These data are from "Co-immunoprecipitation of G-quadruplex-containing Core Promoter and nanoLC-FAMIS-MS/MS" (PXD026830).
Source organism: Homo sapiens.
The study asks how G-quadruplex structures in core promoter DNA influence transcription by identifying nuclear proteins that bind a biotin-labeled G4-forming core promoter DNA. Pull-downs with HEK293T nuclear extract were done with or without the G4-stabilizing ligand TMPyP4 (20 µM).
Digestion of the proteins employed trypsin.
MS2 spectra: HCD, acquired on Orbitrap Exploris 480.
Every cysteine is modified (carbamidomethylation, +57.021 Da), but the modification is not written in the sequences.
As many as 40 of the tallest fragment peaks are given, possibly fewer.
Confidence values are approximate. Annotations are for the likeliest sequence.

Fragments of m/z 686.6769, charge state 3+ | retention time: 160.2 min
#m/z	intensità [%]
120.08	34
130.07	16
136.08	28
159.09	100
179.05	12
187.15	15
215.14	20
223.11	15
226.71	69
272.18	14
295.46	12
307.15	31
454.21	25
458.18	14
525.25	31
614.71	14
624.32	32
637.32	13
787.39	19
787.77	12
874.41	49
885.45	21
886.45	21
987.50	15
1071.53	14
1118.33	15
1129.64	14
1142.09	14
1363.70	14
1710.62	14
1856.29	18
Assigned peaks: 307.15 = y2 +CK, 454.21 = y3 +F, 525.25 = y4 +A, 624.32 = y5 +V, 874.41 = y7 +SY, 987.50 = y8 +L, 885.45 = b7, 1071.53 = b8 +W, 458.18 = DDVQ internal, 120.08 = imm(F), 136.08 = imm(Y), 159.09 = imm(W), 886.45 = b7 13C
Proposed peptide: WKDDVQLWLSYVAFCK
Certainty: 0.99
Elemental formula: C98H140N22O25S | Monoisotopic mass: 2057.0081 Da | Precursor error: +0.4 ppm | Matched intensity: 57% | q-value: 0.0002 | Protein match: U3 small nucleolar RNA-associated protein 6 homolog (UTP6, Q9NYH9) | Protein's organism: Homo sapiens | Neutral mass: 2057.009 Da